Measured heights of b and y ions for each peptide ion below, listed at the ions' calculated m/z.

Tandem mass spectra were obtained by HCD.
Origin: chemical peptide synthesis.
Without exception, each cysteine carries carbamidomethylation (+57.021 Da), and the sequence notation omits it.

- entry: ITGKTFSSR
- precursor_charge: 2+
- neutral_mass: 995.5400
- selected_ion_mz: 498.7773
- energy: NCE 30
175.119, 9 y1; 215.139, 16 b2; 262.151, 3 y2; 349.183, 5 y3; 363.201, 8 y6++; 391.711, 35 y7++;
400.255, 2 b4; 442.235, 100 y8++; 496.251, 16 y4; 501.303, 3 b5; 597.299, 52 y5; 725.394, 5 y6;
782.416, 61 y7; 883.463, 20 y8

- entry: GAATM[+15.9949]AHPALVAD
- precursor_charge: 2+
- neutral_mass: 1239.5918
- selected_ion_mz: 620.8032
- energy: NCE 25
129.066, 9 b2; 134.045, 20 y1; 200.103, 10 b3; 205.082, 100 y2; 301.151, 6 b4; 304.150, 15 y3;
412.690, 5 b9++; 448.186, 3 b5; 469.232, 31 b10++; 518.766, 66 b11++; 554.284, 33 b12++; 585.324, 8 y6;
592.292, 3 y12++; 656.282, 18 b7; 793.420, 8 y8; 824.372, 11 b9; 937.456, 72 b10; 940.456, 11 y9;
1036.524, 95 b11; 1041.503, 10 y10; 1107.562, 7 b12; 1112.541, 3 y11

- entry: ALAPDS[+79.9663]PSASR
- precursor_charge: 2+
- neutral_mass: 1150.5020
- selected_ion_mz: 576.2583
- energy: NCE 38
175.119, 35 y1; 185.128, 80 b2; 256.166, 6 b3; 262.151, 8 y2; 333.188, 10 y3; 420.220, 10 y4;
448.679, 72 y8++; 484.198, 14 y9++; 517.273, 100 y5; 684.271, 12 y6; 896.351, 15 y8

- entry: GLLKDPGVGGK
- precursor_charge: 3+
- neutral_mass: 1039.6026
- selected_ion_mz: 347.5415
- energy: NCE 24
147.113, 18 y1; 171.113, 24 b2; 180.616, 7 y4++; 204.134, 14 y2; 257.653, 8 y6++; 261.156, 100 y3;
284.197, 3 b3; 312.689, 5 b6++; 341.200, 3 b7++; 360.224, 27 y4; 379.214, 39 y8++; 412.292, 3 b4;
417.246, 24 y5; 435.756, 94 y9++; 514.298, 83 y6; 527.319, 40 b5; 629.325, 66 y7; 681.393, 65 b7;
757.420, 8 y8

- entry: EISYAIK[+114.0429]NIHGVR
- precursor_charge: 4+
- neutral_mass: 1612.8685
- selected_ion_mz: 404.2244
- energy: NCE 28
175.119, 9 y1; 234.638, 7 y4++; 243.134, 4 b2; 274.187, 2 y2; 291.180, 2 y5++; 313.182, 2 y7+++;
331.209, 33 y3; 348.201, 11 y6++; 350.877, 18 y8+++; 374.556, 25 y9+++; 428.911, 17 y10+++; 457.921, 6 y11+++;
468.268, 33 y4; 469.270, 100 y7++; 525.812, 51 y8++; 561.331, 94 y9++; 581.352, 11 y5; 642.862, 5 y10++;
686.378, 2 y11++; 695.395, 22 y6; 937.533, 8 y7

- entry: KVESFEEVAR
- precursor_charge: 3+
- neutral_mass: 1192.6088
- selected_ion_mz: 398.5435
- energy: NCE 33
173.116, 3 y3++; 175.119, 71 y1; 228.171, 6 b2; 246.156, 77 y2; 345.224, 86 y3; 357.213, 11 b3;
444.245, 32 b4; 474.267, 100 y4; 591.314, 25 b5; 603.310, 34 y5; 720.356, 9 b6; 750.378, 1 y6;
849.399, 4 b7